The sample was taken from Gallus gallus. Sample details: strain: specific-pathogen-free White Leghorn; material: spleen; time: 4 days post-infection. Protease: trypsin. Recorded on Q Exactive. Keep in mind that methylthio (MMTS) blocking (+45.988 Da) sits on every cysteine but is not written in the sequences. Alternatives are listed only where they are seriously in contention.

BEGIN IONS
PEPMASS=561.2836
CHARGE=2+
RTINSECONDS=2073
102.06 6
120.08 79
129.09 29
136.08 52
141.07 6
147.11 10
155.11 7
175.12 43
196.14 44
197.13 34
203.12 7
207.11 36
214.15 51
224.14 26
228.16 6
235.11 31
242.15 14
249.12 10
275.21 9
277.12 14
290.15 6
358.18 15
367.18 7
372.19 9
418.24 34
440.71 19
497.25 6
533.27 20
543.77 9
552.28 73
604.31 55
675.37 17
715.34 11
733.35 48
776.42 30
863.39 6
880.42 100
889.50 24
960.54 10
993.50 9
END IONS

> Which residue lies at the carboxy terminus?
Arginine (R)

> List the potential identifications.
QLFEADKDR
Estimated confidence: 99%

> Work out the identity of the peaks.
y1 175.12, y2 290.15, y3 418.24, y4 533.27, y5 604.31, y6 733.35, y6²⁺ 367.18, y7 880.42, y7²⁺ 440.71, y8 993.50, y8²⁺ 497.25, b2 242.15, y6-H2O 715.34, y6-H2O²⁺ 358.18, y7-NH3 863.39, b2-H2O 224.14, b3-NH3 372.19, a2 214.15, parent-H2O²⁺ 552.28, int FE-CO 249.12, int FE 277.12, E immonium 102.06, F immonium 120.08